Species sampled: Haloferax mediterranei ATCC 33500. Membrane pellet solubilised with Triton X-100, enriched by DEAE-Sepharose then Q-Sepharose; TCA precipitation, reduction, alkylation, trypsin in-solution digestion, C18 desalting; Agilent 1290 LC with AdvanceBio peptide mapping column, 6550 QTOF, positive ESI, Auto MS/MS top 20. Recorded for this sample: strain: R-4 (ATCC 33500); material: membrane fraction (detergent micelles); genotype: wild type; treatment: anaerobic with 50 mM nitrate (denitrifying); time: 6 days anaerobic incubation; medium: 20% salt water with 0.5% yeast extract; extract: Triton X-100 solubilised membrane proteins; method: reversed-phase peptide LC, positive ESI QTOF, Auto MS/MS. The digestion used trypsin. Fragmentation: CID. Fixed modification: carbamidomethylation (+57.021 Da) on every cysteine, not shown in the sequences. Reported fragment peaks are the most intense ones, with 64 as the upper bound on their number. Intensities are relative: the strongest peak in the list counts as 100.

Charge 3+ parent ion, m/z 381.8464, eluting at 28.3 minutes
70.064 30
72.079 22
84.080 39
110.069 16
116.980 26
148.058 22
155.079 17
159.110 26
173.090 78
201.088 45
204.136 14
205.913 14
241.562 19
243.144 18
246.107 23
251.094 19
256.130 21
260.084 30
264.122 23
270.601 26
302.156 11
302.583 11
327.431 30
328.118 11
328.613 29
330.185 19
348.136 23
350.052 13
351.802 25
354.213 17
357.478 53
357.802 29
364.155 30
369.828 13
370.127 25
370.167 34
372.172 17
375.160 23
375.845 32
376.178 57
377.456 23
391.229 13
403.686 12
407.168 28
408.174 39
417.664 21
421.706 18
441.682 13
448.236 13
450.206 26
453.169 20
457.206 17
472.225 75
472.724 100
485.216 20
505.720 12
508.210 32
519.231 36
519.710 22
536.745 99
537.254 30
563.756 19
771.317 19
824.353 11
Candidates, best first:
#1 AETVSEVSVGK, carrying a calcium ion in place of two protons (+37.947 Da) at an undetermined site (strong)
Protein: Poly(3-hydroxyalkanoate) polymerase subunit PhaC (phaC, I3R9Z4)
Organism: Haloferax mediterranei
Peak identities: [(72.079, "imm V"), (173.090, "a2"), (201.088, "b2"), (204.136, "y2"), (372.172, "y7^2"), (375.845, "p-18^3"), (376.178, "p-17^3"), (421.706, "y8^2"), (453.169, "int(VSE[Cation:Ca]V)"), (472.225, "y9^2"), (536.745, "y10^2")]